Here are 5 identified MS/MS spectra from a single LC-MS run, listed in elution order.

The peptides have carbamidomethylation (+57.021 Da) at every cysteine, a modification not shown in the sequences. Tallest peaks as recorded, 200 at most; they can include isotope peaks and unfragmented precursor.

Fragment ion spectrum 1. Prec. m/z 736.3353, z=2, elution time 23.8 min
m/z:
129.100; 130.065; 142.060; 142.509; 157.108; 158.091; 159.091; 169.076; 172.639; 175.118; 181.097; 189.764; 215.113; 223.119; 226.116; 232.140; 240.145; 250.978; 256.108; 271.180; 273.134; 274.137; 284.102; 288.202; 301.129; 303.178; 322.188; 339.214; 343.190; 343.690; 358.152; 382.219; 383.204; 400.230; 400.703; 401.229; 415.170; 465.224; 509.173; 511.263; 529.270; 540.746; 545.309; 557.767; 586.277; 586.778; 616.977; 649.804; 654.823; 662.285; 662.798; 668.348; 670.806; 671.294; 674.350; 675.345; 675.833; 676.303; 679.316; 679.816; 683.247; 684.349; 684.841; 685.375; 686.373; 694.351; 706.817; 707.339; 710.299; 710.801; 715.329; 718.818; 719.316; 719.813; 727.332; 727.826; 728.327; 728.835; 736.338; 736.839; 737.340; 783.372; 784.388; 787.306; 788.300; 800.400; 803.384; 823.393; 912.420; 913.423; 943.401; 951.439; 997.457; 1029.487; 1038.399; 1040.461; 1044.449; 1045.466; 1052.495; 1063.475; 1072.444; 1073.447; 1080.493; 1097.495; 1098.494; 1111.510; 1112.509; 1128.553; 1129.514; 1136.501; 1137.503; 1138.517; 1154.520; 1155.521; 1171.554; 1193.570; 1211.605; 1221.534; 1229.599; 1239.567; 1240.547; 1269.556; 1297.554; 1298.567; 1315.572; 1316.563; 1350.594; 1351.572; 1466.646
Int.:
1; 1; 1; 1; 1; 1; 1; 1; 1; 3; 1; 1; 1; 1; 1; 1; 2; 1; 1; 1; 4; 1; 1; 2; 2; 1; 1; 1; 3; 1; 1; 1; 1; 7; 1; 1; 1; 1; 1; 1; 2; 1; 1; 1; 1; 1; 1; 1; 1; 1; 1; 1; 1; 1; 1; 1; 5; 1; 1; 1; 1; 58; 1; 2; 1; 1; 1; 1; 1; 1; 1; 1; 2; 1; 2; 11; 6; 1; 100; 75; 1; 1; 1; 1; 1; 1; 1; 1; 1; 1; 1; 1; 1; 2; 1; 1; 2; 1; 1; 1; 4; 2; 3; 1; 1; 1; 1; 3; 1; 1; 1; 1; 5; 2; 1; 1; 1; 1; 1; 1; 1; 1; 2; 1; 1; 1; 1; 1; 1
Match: NWGGQEDREPAGR
Assignment confidence: secure, 99%
Measured neutral mass: 1470.656 Da
Peak assignments: 157.108 is y1-H2O | 158.091 is y1-NH3 | 159.091 is Imm-W | 175.118 is y1 | 215.113 is y2-NH3 | 226.116 is int. PAG | 232.140 is y2 | 273.134 is a2 | 274.137 is a2 isotope | 284.102 is b2-NH3 | 301.129 is b2 | 303.178 is y3 | 343.190 is y6^2+ | 343.690 is y6^2+ isotope | 358.152 is b3 | 382.219 is y4-H2O | 383.204 is y4-NH3 | 400.230 is y4 | 400.703 is y7^2+ | 401.229 is y4 isotope | 415.170 is b4 | 465.224 is y8^2+ | 511.263 is y5-H2O | 529.270 is y5 | 557.767 is y10^2+ | 586.277 is y11^2+ | 586.778 is y11^2+ isotope | 668.348 is y6-NH3 | 670.806 is y12-NH3^2+ | 679.316 is y12^2+ | 679.816 is y12^2+ isotope | 685.375 is y6 | 686.373 is y6 isotope | 727.332 is precursor-H2O^2+ | 727.826 is precursor-NH3^2+ | 728.327 is precursor-NH3^2+ isotope | 728.835 is precursor-NH3^2+ 2nd isotope | 736.338 is precursor^2+ | 736.839 is precursor^2+ isotope | 737.340 is precursor^2+ 2nd isotope | 783.372 is y7-NH3 | 787.306 is b7 | 800.400 is y7 | 912.420 is y8-NH3 | 913.423 is y8-NH3 isotope | 943.401 is b8 | 1044.449 is a9 | 1072.444 is b9 | 1073.447 is b9 isotope | 1097.495 is y10-NH3 | 1098.494 is y10-NH3 isotope | 1154.520 is y11-NH3 | 1155.521 is y11-NH3 isotope | 1171.554 is y11 | 1269.556 is a12 | 1297.554 is b12 | 1298.567 is b12 isotope

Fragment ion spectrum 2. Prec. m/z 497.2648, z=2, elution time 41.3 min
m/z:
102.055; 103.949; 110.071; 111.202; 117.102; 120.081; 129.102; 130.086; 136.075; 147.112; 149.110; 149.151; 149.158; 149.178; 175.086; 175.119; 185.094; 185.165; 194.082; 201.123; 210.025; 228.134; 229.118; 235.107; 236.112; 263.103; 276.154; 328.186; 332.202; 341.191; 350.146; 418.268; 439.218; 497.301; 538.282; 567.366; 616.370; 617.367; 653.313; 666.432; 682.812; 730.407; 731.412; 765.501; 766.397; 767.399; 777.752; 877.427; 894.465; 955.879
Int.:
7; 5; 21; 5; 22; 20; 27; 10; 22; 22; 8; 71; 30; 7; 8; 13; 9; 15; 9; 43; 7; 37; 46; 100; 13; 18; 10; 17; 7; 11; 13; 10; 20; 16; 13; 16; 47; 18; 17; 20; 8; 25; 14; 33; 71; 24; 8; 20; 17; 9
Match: VQIDVYEK
Assignment confidence: secure, 99%
Measured neutral mass: 992.515 Da
Peak assignments: 102.055 is Imm-E | 129.102 is y1-H2O | 130.086 is y1-NH3 | 136.075 is Imm-Y | 147.112 is y1 | 228.134 is b2 | 276.154 is y2 | 328.186 is int. IDV | 439.218 is y3 | 538.282 is y4 | 653.313 is y5 | 766.397 is y6 | 767.399 is y6 isotope | 877.427 is y7-NH3

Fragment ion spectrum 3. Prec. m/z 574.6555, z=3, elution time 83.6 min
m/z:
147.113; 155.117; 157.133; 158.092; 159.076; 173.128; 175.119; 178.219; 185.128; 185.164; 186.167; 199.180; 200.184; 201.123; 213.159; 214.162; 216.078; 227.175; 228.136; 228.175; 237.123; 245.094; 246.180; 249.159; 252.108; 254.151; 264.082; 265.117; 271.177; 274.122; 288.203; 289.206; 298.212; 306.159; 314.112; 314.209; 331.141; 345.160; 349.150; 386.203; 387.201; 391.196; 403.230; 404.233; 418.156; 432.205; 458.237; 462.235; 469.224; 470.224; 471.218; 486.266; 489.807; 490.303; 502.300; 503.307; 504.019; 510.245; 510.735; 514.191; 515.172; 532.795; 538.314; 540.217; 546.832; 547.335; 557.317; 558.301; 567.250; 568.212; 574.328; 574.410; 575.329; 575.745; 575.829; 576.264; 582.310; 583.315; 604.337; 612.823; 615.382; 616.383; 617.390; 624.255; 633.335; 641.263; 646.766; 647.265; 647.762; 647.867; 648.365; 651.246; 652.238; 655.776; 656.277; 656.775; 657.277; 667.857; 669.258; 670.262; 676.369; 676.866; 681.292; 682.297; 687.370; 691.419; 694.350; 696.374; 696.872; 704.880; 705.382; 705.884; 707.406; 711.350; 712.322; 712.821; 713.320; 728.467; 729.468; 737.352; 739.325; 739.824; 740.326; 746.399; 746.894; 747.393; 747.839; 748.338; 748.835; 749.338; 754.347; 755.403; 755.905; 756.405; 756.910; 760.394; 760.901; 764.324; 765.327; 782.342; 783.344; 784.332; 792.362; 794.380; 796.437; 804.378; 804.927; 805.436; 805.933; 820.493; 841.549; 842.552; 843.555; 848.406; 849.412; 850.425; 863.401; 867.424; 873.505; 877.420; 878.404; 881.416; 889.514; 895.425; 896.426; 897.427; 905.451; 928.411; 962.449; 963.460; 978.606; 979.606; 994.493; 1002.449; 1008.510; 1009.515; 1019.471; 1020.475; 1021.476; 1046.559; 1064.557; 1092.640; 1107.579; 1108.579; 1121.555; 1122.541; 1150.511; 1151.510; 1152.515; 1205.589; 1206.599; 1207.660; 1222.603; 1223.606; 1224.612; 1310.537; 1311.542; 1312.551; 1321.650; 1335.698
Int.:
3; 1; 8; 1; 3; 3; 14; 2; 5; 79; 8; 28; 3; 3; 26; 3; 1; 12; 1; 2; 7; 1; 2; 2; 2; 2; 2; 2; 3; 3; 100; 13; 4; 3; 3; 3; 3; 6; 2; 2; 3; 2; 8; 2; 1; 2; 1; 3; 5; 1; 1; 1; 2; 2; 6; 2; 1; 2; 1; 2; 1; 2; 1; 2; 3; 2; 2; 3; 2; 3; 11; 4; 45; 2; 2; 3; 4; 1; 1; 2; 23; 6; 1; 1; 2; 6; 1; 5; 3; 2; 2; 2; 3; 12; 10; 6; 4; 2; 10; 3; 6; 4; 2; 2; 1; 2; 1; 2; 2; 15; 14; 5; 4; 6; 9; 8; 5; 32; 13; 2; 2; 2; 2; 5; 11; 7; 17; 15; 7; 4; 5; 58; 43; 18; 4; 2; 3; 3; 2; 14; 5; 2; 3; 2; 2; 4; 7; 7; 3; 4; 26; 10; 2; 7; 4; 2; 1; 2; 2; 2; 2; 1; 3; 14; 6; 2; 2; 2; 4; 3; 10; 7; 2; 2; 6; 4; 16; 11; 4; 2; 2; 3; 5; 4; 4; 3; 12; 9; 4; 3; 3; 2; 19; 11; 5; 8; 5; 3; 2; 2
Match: IVTGGSDNHLILVDLR
Assignment confidence: secure, 99%
Measured neutral mass: 1720.945 Da
Peak assignments: 158.092 is y1-NH3 | 159.076 is int. TG | 173.128 is int. VT-CO | 175.119 is y1 | 185.164 is a2 | 186.167 is a2 isotope | 201.123 is int. VT | 213.159 is b2 | 214.162 is b2 isotope | 252.108 is int. NH | 271.177 is y2-NH3 | 288.203 is y2 | 289.206 is y2 isotope | 314.209 is b3 | 386.203 is y3-NH3 | 403.230 is y3 | 404.233 is y3 isotope | 432.205 is b9-H2O^2+ | 489.807 is y8^2+ | 502.300 is y4 | 503.307 is y4 isotope | 538.314 is y9-NH3^2+ | 546.832 is y9^2+ | 547.335 is y9^2+ isotope | 604.337 is y10^2+ | 615.382 is y5 | 616.383 is y5 isotope | 617.390 is y5 2nd isotope | 667.857 is y12-NH3^2+ | 676.369 is y12^2+ | 676.866 is y12^2+ isotope | 704.880 is y13^2+ | 705.382 is y13^2+ isotope | 705.884 is y13^2+ 2nd isotope | 728.467 is y6 | 729.468 is y6 isotope | 746.399 is y14-H2O^2+ | 746.894 is y14-NH3^2+ | 747.393 is y14-NH3^2+ isotope | 755.403 is y14^2+ | 755.905 is y14^2+ isotope | 756.405 is y14^2+ 2nd isotope | 756.910 is y14^2+ 3rd isotope | 841.549 is y7 | 842.552 is y7 isotope | 843.555 is y7 2nd isotope | 863.401 is b9-H2O | 881.416 is b9 | 978.606 is y8 | 979.606 is y8 isotope | 994.493 is b10 | 1107.579 is b11 | 1108.579 is b11 isotope
Likely co-fragmented peptide: ILALCMGNHELYMR (3+, m/z 574.28): 227.175 is b2 | 298.212 is b3 | 306.159 is y2 | 469.224 is y3 | 582.310 is y4 | 711.350 is y5 | 848.406 is y6 | 962.449 is y7 | 1019.471 is y8 | 1150.511 is y9 | 1310.537 is y10

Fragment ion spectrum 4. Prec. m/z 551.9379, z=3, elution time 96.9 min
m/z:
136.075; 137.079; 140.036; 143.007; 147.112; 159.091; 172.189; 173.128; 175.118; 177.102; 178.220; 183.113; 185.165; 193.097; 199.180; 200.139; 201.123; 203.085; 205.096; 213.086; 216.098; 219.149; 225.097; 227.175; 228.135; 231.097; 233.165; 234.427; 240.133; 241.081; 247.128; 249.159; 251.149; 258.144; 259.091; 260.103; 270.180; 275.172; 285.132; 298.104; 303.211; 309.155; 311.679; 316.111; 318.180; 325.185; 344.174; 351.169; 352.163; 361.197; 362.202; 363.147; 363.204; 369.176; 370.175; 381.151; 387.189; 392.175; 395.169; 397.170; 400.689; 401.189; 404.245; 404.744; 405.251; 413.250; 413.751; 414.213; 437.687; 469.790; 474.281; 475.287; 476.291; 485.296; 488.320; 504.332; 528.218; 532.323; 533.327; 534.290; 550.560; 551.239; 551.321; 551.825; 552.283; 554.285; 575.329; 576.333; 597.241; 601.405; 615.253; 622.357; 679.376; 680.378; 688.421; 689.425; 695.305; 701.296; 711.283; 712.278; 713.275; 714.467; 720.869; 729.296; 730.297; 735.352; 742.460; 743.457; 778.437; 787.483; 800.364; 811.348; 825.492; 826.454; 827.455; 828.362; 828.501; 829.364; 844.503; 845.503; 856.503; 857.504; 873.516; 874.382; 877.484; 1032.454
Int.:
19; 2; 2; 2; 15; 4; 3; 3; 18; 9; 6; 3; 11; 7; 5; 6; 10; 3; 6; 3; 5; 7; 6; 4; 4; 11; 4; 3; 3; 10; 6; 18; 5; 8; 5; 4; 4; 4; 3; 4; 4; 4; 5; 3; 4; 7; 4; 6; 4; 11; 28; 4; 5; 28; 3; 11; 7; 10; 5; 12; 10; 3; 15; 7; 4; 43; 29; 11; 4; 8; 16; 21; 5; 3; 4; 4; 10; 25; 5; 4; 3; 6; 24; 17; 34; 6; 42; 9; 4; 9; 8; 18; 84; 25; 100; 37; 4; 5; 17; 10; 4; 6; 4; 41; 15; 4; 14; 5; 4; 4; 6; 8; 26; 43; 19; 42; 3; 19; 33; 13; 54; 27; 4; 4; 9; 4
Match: NEHFSNVFGFLSQK
Assignment confidence: secure, 99%
Measured neutral mass: 1652.792 Da
Peak assignments: 147.112 is y1 | 216.098 is a2 | 258.144 is y2-NH3 | 275.172 is y2 | 311.679 is y5^2+ | 318.180 is int. GFL | 352.163 is int. FGF | 362.202 is y3 | 363.147 is b3-H2O | 363.204 is y3 isotope | 381.151 is b3 | 475.287 is y4 | 476.291 is y4 isotope | 528.218 is b4 | 597.241 is b5-H2O | 615.253 is b5 | 622.357 is y5 | 679.376 is y6 | 680.378 is y6 isotope | 701.296 is a6 | 711.283 is b6-H2O | 729.296 is b6 | 730.297 is b6 isotope | 800.364 is a7 | 811.348 is b7-NH3 | 826.454 is y7 | 827.455 is y7 isotope | 828.362 is b7 | 829.364 is b7 isotope | 1032.454 is b9
Likely co-fragmented peptide: EEGVLTLWR (2+, m/z 551.80): 175.118 is y1 | 259.091 is b2 | 316.111 is b3 | 361.197 is y2 | 474.281 is y3 | 575.329 is y4 | 787.483 is y6 | 844.503 is y7

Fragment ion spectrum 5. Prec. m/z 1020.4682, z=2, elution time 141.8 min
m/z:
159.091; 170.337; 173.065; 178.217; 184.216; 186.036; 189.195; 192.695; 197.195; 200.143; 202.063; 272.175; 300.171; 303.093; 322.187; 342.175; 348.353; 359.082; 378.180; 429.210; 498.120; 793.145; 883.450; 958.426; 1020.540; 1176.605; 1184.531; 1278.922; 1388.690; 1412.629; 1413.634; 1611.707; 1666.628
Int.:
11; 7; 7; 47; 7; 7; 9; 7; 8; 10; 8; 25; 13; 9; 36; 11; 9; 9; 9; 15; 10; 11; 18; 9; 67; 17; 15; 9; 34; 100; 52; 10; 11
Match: WLEAQPMGEDWFLDFR
Assignment confidence: probable, 90%
Measured neutral mass: 2038.922 Da
Peak assignments: 159.091 is Imm-W | 272.175 is a2 | 300.171 is b2 | 322.187 is y2 | 429.210 is b3 | 883.450 is y6 | 1184.531 is y9 | 1412.629 is y11 | 1413.634 is y11 isotope | 1611.707 is y13

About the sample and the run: Organism: Homo sapiens. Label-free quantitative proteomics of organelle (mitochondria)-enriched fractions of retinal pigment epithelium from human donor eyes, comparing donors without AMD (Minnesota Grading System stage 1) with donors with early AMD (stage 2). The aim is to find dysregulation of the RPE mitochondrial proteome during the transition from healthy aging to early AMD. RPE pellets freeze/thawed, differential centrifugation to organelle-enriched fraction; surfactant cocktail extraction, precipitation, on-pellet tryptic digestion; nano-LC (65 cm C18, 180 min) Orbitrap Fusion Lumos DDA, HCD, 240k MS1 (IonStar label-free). The sample: material: retinal pigment epithelium, organelle-enriched fraction; clinical group: early AMD (Minnesota Grading System stage 2). Proteins were cut into peptides with trypsin. These spectra were measured on Orbitrap Fusion Lumos.